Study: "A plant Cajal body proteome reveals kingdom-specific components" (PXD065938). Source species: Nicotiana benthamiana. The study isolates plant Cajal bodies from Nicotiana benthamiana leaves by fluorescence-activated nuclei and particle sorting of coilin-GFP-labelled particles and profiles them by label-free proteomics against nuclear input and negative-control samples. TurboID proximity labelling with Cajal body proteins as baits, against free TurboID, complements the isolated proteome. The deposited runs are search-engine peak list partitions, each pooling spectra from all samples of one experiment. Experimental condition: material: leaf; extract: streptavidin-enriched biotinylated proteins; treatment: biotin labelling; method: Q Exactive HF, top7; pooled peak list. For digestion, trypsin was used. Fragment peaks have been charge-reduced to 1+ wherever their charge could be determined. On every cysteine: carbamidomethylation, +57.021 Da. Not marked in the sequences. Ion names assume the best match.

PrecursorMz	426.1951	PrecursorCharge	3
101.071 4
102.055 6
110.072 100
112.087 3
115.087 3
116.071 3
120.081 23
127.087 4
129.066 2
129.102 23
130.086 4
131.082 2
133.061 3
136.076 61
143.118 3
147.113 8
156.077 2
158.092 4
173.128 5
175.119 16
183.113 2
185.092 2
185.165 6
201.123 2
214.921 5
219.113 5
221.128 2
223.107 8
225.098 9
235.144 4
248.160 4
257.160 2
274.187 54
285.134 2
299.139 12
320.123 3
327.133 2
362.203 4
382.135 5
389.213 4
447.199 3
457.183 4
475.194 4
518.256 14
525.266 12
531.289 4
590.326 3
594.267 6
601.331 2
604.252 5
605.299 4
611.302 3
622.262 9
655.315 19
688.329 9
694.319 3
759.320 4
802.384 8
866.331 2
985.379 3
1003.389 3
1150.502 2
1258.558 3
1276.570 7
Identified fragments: 175.119 is y_1 +R; 274.187 is y_2 +V; 389.213 is y_3 +D; 518.256 is y_4 +E; 655.315 is y_5 +H; 802.384 is y_6 +F; 225.098 is b_2 +HS; 475.194 is b_4 +SY; 622.262 is b_5 +F; 759.320 is b_6 +H; 1003.389 is b_8 +ED; 158.092 is y_1-NH3; 257.160 is y_2-NH3; 457.183 is b_4-H2O; 604.252 is b_5-H2O; 985.379 is b_8-H2O; 447.199 is a_4; 594.267 is a_5; 1276.570 is precursor; 285.134 is FH internal; 382.135 is HED internal; 102.055 is imm E; 110.072 is imm H; 112.087 is imm R-NH3; 120.081 is imm F; 136.076 is imm Y
Putative peptide: HSSYFHEDVR (99%)
Modifications: none; Elemental formula: C56H77N17O18; Calculated mass: 1275.5632 Da; Intensity explained: 69%; Backbone bonds with an ion: 7 of 9; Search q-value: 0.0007; Precursor neutral mass: 1275.563 Da